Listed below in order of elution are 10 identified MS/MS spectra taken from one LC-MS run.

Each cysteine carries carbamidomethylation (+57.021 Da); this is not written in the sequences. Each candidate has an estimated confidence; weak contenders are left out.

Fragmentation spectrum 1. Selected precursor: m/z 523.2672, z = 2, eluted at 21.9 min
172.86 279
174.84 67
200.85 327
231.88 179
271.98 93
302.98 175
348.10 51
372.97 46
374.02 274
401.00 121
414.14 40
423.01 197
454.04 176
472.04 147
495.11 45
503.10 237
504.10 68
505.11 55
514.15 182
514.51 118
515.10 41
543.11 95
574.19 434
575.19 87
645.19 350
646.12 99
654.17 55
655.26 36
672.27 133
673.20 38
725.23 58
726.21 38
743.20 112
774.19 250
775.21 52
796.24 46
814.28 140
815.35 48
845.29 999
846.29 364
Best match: TVAEAAEAAGR
Confidence: almost certain, 99%
Other candidates: none found
Mods: none
Precursor mass error: -0.1 ppm
Observed mass: 1044.520 Da
Matched peaks:
y9 845.29
y6 574.19
y9 M+1 846.29
y7 645.19
b2 200.85
a2 172.86
y4 374.02
y8 774.19
y5 503.10
y9 2+ 423.01
parent-H2O 2+ 514.15
y2 231.88
b5-H2O 454.04
y3 302.98
b5 472.04
b9 814.28
b7 672.27
b4 401.00
b8 743.20
y7 M+1 646.12
b6 543.11
b3 271.98
y6 M+1 575.19
y5 M+1 504.10
y1 174.84
b8-H2O 725.23
b7-H2O 654.17
y8 M+1 775.21
b9 M+1 815.35
a4 372.97
b9-H2O 796.24
y9-H2O 2+ 414.14
b7 M+1 673.20

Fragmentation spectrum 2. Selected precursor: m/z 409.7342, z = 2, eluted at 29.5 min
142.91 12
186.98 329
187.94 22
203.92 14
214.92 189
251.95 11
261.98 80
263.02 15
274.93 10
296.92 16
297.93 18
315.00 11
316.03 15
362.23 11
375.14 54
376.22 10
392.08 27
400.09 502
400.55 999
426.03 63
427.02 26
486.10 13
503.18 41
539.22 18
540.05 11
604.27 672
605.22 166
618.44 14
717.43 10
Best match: TLTDLAGK
Confidence: almost certain, 99%
Other candidates: none found
Mods: none
Precursor mass error: -0.8 ppm
Observed mass: 817.454 Da
Matched peaks:
parent-H2O 2+ 400.55
y6 604.27
a2 186.98
b2 214.92
y6 M+1 605.22
y5 503.18

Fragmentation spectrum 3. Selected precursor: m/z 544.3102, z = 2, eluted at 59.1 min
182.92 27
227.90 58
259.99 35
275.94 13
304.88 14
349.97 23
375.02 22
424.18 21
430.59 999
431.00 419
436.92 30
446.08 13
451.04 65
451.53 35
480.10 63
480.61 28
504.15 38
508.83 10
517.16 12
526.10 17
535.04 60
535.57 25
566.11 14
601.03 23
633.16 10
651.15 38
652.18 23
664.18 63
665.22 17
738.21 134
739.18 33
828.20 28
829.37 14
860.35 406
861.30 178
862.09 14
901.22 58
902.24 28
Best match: AGVPVFAADIK
Confidence: almost certain, 99%
Other candidates: none found
Mods: none
Precursor mass error: -1.4 ppm
Observed mass: 1086.606 Da
Matched peaks:
y8 2+ 430.59
y8 860.35
y8 M+1 861.30
y6 664.18
y9 2+ 480.10
parent-H2O 2+ 535.04
b3 227.90
y2 259.99
b9 828.20
y3 375.02
b5 424.18
y6 M+1 665.22
b9 M+1 829.37
y4 446.08

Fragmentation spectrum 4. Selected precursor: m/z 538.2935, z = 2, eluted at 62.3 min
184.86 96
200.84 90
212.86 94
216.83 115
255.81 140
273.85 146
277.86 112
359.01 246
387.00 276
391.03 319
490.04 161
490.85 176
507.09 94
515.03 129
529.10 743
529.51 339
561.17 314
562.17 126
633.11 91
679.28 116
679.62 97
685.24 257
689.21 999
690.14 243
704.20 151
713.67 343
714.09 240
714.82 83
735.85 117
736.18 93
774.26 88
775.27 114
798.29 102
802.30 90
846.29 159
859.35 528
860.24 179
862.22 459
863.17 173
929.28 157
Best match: DTGIQAVLMK
Confidence: almost certain, 99%
Other candidates: none found
Mods: none
Precursor mass error: -1.7 ppm
Observed mass: 1074.572 Da
Matched peaks:
y6 689.21
parent-H2O 2+ 529.10
y8 859.35
y3 391.03
y5 561.17
b4 387.00
b7 685.24
a4 359.01
y6 M+1 690.14
y8 M+1 860.24
y4 490.04
b9 929.28
b3 273.85
b5 515.03
y5 M+1 562.17
b2 216.83
y2 277.86
b8 798.29
y7 802.30

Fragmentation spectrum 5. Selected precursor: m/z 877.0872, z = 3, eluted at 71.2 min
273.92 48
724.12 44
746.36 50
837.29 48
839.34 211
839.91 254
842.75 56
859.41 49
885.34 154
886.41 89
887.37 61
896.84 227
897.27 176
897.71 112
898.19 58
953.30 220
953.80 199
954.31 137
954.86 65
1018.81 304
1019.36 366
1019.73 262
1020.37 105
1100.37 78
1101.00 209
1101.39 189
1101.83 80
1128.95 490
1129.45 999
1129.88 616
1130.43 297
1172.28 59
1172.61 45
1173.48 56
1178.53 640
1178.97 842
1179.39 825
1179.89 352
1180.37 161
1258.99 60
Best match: ICVGYMLDGEQIDHLPASQGAQAR
Confidence: highly likely, 90%
Other candidates: none found
Mods: only the fixed ones
Precursor mass error: -1.0 ppm
Observed mass: 2628.240 Da
Matched peaks:
y21 2+ 1129.45
y22 2+ 1178.97
y19 2+ 1019.36
y16 2+ 839.91
y17 2+ 896.84
y18 2+ 953.30
y20 2+ 1101.00
y9 885.34
y9 M+1 886.41
y23 2+ 1258.99
y14 2+ 746.36
b2 273.92
b7 837.29
b6 724.12

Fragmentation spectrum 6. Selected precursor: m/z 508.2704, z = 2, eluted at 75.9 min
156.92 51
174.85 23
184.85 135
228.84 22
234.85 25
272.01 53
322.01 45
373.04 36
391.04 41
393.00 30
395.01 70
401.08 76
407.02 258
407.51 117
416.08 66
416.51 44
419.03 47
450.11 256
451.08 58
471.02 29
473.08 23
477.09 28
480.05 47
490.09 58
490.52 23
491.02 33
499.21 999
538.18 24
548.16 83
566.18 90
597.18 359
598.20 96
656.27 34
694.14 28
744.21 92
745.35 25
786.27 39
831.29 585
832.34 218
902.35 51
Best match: LASFFGAFR
Confidence: almost certain, 99%
Other candidates: none found
Mods: none
Precursor mass error: -2.4 ppm
Observed mass: 1014.526 Da
Matched peaks:
parent-H2O 2+ 499.21
y7 831.29
y5 597.18
y7-H2O 2+ 407.02
y4 450.11
y7 M+1 832.34
b2 184.85
y5 M+1 598.20
y6 744.21
b5 566.18
b5-H2O 548.16
b4-H2O 401.08
y7 2+ 416.08
y4 M+1 451.08
b3 272.01
y8 902.35
b4 419.03
y2 322.01
y3 393.00
b7 694.14
y6 M+1 745.35
a5 538.18
y1 174.85

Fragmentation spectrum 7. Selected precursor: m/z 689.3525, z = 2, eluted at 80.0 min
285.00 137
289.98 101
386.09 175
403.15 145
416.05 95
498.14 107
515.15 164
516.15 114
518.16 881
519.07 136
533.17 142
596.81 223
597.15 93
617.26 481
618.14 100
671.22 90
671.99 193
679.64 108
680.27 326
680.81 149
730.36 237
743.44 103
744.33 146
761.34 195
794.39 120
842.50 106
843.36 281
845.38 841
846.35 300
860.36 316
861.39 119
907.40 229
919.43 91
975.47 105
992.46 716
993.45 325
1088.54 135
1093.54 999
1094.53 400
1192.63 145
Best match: ANVTFDLVDIDR
Confidence: almost certain, 99%
Other candidates: none found
Mods: none
Precursor mass error: -2.3 ppm
Observed mass: 1376.690 Da
Matched peaks:
y9 1093.54
y4 518.16
y7 845.38
y8 992.46
y5 617.26
y9 M+1 1094.53
parent-H2O 2+ 680.27
y8 M+1 993.45
b8 860.36
y7 M+1 846.35
b8-NH3 843.36
y6 730.36
y10 2+ 596.81
b7 761.34
b4 386.09
b5-H2O 515.15
b7-NH3 744.33
y3 403.15
y10 1192.63
b5 533.17
b3 285.00
y4 M+1 519.07
b10 1088.54
b8 M+1 861.39
b9 975.47
y2 289.98
y5 M+1 618.14

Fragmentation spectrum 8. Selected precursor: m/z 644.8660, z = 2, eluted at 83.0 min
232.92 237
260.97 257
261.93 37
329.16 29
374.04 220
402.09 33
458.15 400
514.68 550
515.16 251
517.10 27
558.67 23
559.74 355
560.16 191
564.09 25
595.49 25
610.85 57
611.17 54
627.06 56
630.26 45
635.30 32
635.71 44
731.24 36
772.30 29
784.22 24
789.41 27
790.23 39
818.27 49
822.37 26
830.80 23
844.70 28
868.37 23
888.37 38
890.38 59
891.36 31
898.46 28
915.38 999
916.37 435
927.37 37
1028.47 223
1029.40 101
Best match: FILPSTLDNLR
Confidence: almost certain, 99%
Other candidates: none found
Mods: none
Precursor mass error: -1.0 ppm
Observed mass: 1287.717 Da
Matched peaks:
y8 915.38
y9 2+ 514.68
y8 M+1 916.37
y8 2+ 458.15
b2 260.97
a2 232.92
y9 1028.47
b3 374.04
y9 M+1 1029.40
y7 818.27
y5 630.26
parent-H2O 2+ 635.71
y6 731.24
y3 402.09
b7 772.30
y4 517.10

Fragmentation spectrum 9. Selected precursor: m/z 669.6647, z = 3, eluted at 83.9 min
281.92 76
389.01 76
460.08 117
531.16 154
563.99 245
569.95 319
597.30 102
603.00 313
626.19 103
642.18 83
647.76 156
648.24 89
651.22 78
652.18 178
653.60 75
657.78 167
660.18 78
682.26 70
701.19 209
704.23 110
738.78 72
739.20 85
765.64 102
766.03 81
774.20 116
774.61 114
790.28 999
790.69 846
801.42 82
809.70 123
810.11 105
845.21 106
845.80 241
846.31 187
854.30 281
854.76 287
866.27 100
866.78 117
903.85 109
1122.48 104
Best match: HFNANNFFDAQGLAALTR
Confidence: highly likely, 90%
Other candidates: none found
Mods: none
Precursor mass error: -1.8 ppm
Observed mass: 2005.972 Da
Matched peaks:
y7 701.19
y5 531.16
b15 2+ 809.70
b16 2+ 866.78
y4 460.08
b14 2+ 774.20
b7 845.21
y6-H2O 626.19
b13 2+ 739.20
y3 389.01
b11 2+ 653.60
b12 2+ 682.26

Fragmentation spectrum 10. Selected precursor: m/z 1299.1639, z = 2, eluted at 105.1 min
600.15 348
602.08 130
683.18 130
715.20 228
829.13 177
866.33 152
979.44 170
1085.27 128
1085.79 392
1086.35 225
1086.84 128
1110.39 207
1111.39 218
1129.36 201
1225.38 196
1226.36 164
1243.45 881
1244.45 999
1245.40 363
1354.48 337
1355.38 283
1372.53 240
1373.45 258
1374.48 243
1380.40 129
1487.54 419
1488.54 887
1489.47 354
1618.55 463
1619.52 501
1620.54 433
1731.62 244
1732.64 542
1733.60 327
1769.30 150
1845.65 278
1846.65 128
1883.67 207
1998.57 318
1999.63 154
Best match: AVAVSPEVILMDEPCSALDPIATAK
Confidence: highly likely, 90%
Other candidates: none found
Mods: only the fixed ones
Precursor mass error: +0.2 ppm
Observed mass: 2596.313 Da
Matched peaks:
y12 1243.45
y15 M+1 1619.52
y15 1618.55
y14 1487.54
y20 2+ 1085.79
y6 600.15
b13 1354.48
b13 M+1 1355.38
y13 M+1 1373.45
y16 1731.62
y13 1372.53
y7 715.20
b11 1110.39
y11-NH3 or y21 2+ 1129.36
b12 1225.38
b10 979.44
b12 M+1 1226.36
b9 866.33

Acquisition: Sample origin: Rhizobium cf. leguminosarum. Experimental condition: material: whole cell lysate; treatment: sulfoquinovose. Proteins were subjected to digestion with trypsin. Recorded with CID fragmentation (instrument: LTQ Orbitrap Elite). The fragment scans are low resolution (about ±0.5 m/z).